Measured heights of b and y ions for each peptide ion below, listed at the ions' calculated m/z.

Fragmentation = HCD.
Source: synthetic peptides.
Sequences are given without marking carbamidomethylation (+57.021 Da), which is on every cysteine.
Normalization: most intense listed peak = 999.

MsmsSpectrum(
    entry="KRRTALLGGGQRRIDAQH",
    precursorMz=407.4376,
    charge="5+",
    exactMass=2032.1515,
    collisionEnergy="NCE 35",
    mz=np.array([156.077, 363.740, 448.793, 584.015, 436.569, 654.350, 355.172, 597.808, 560.336, 307.198, 221.156, 505.815, 474.264, 420.282, 470.199, 521.994]),
    intensity=np.array([999, 236, 132, 104, 93, 65, 58, 56, 53, 48, 39, 39, 29, 29, 26, 26]),
    ion=["y1+", "b6++", "b8++", "b16+++", "y12+++", "y12++", "y3+", "y11++", "b15+++", "b5++", "b3++", "b10++", "y13+++", "b7++", "y4+", "b14+++"]
)

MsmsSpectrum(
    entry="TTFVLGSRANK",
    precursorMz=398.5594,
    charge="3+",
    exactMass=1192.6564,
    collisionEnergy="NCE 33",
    mz=np.array([745.432, 632.347, 373.219, 844.500, 203.103, 422.754, 575.326, 147.113, 316.677, 496.288, 261.156, 488.294, 332.193, 288.167, 350.171, 131.081]),
    intensity=np.array([999, 799, 213, 189, 127, 88, 66, 58, 46, 42, 22, 16, 12, 8, 8, 8]),
    ion=["y7+", "y6+", "y7++", "y8+", "b2+", "y8++", "y5+", "y1+", "y6++", "y9++", "y2+", "y4+", "y3+", "y5++", "b3+", "y2++"]
)

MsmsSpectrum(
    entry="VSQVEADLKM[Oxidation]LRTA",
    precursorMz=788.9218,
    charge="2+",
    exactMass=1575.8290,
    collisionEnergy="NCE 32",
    mz=np.array([1163.609, 315.166, 739.388, 1034.566, 848.502, 963.529, 414.235, 631.842, 735.418, 1262.677, 695.872, 607.323, 460.288, 582.308, 347.204, 187.108, 744.398, 693.874, 424.755]),
    intensity=np.array([999, 793, 559, 558, 438, 408, 370, 354, 349, 335, 261, 250, 179, 136, 124, 123, 117, 78, 68]),
    ion=["y10+", "b3+", "y13++", "y9+", "y7+", "y8+", "b4+", "y11++", "y6+", "y11+", "y12++", "y5+", "y4+", "y10++", "y3+", "b2+", "b13++", "b12++", "y7++"]
)

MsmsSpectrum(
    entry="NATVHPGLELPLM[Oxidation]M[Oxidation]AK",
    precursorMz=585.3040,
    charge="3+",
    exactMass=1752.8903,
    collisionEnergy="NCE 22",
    mz=np.array([361.682, 722.358, 784.912, 919.463, 1032.547, 734.389, 186.087, 820.431, 418.224, 516.777, 616.325, 460.235, 684.854, 625.305, 835.442, 964.484, 523.262, 1231.642, 287.135, 565.304, 147.113]),
    intensity=np.array([999, 990, 949, 300, 275, 234, 215, 196, 166, 159, 121, 109, 81, 78, 78, 30, 29, 28, 20, 17, 14]),
    ion=["y6++", "y6+", "y14++", "b9+", "b10+", "y13++", "b2+", "y15++", "y7++", "b10++", "y11++", "b9++", "y12++", "y5+", "y7+", "y8+", "b5+", "y11+", "b3+", "b11++", "y1+"]
)

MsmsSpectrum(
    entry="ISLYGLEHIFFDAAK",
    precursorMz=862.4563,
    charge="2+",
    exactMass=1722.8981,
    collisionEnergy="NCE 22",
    mz=np.array([762.398, 705.856, 1247.642, 1435.726, 289.187, 948.494, 805.914, 1077.536, 1577.800, 698.351, 1410.705, 1026.562, 1506.763, 776.419, 913.478, 147.113, 624.325, 218.150, 314.207, 811.435, 404.214, 1320.699, 551.282, 1190.620, 647.376, 477.271, 201.123]),
    intensity=np.array([999, 936, 854, 715, 619, 592, 558, 505, 409, 380, 338, 329, 278, 267, 259, 245, 155, 152, 146, 139, 138, 122, 121, 119, 116, 111, 87]),
    ion=["y13++", "y12++", "y11+", "b12+", "y3+", "y8+", "y14++", "y9+", "b14+", "y6+", "y12+", "b9+", "b13+", "b7+", "b8+", "y1+", "y11++", "y2+", "b3+", "y7+", "y4+", "b11+", "y5+", "y10+", "b6+", "b4+", "b2+"]
)

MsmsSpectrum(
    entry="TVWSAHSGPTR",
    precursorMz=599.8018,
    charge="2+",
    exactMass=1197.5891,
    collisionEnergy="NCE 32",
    mz=np.array([499.744, 998.480, 812.401, 654.332, 517.273, 725.369, 201.123, 406.704, 430.241, 327.670, 363.188, 549.278, 387.203, 175.119, 474.235, 682.331, 373.219, 769.363, 545.272, 1024.485, 826.384, 923.437]),
    intensity=np.array([999, 599, 481, 389, 274, 233, 191, 146, 144, 106, 82, 78, 50, 42, 40, 31, 23, 21, 13, 8, 6, 6]),
    ion=["y9++", "y9+", "y8+", "y6+", "y5+", "y7+", "b2+", "y8++", "y4+", "y6++", "y7++", "y10++", "b3+", "y1+", "b4+", "b6+", "y3+", "b7+", "b5+", "b10+", "b8+", "b9+"]
)